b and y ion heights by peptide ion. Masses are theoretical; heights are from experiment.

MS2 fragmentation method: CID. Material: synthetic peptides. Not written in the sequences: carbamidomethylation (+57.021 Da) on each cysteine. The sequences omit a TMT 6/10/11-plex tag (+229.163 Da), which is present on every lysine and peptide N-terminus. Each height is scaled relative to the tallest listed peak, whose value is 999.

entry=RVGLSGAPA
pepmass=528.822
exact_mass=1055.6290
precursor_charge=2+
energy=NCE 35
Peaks
Mz 187.108 rel_int 559 ann y2, Mz 258.145 rel_int 30 ann y3, Mz 315.166 rel_int 10 ann y4, Mz 328.226 rel_int 40 ann b4^2, Mz 371.742 rel_int 80 ann b5^2
Mz 386.271 rel_int 180 ann b1, Mz 400.253 rel_int 360 ann b6^2, Mz 435.772 rel_int 929 ann b7^2, Mz 484.298 rel_int 300 ann b8^2, Mz 485.340 rel_int 230 ann b2
Mz 542.361 rel_int 20 ann b3, Mz 655.445 rel_int 50 ann b4, Mz 671.372 rel_int 10 ann y8, Mz 742.477 rel_int 30 ann b5, Mz 799.499 rel_int 140 ann b6
Mz 870.536 rel_int 999 ann b7

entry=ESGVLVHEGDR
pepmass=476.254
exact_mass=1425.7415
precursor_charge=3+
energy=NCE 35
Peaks
Mz 175.119 rel_int 200 ann y1, Mz 238.609 rel_int 10 ann y4^2, Mz 290.146 rel_int 20 ann y2, Mz 307.138 rel_int 999 ann y5^2, Mz 347.167 rel_int 370 ann y3
Mz 356.672 rel_int 270 ann y6^2, Mz 359.213 rel_int 60 ann b1, Mz 413.214 rel_int 150 ann y7^2, Mz 446.245 rel_int 10 ann b2, Mz 462.749 rel_int 70 ann y8^2
Mz 503.266 rel_int 100 ann b3, Mz 534.775 rel_int 20 ann y10^2, Mz 540.798 rel_int 280 ann b8^2, Mz 569.309 rel_int 30 ann b9^2, Mz 602.335 rel_int 559 ann b4
Mz 613.269 rel_int 779 ann y5, Mz 626.822 rel_int 460 ann b10^2, Mz 712.337 rel_int 200 ann y6, Mz 715.419 rel_int 669 ann b5, Mz 814.487 rel_int 460 ann b6
Mz 825.421 rel_int 30 ann y7

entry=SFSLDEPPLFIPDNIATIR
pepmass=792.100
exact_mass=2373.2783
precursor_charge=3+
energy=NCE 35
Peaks
Mz 230.648 rel_int 36 ann y4^2, Mz 288.203 rel_int 24 ann y2, Mz 389.251 rel_int 36 ann y3, Mz 450.251 rel_int 229 ann y8^2, Mz 460.288 rel_int 48 ann y4
Mz 464.271 rel_int 12 ann b2, Mz 506.793 rel_int 36 ann y9^2, Mz 551.303 rel_int 12 ann b3, Mz 573.372 rel_int 36 ann y5, Mz 580.327 rel_int 24 ann y10^2
Mz 636.869 rel_int 36 ann y11^2, Mz 664.387 rel_int 48 ann b4, Mz 685.396 rel_int 48 ann y12^2, Mz 687.415 rel_int 60 ann y6, Mz 733.922 rel_int 542 ann y13^2
Mz 779.414 rel_int 84 ann b5, Mz 802.442 rel_int 36 ann y7, Mz 855.957 rel_int 36 ann y15^2, Mz 899.495 rel_int 999 ann y8, Mz 908.456 rel_int 361 ann b6
Mz 912.499 rel_int 24 ann y16^2, Mz 956.015 rel_int 24 ann y17^2, Mz 1005.509 rel_int 24 ann b7, Mz 1012.579 rel_int 205 ann y9, Mz 1029.549 rel_int 12 ann y18^2
Mz 1159.647 rel_int 84 ann y10, Mz 1215.646 rel_int 72 ann b9, Mz 1362.714 rel_int 48 ann b10, Mz 1369.784 rel_int 12 ann y12, Mz 1475.798 rel_int 72 ann b11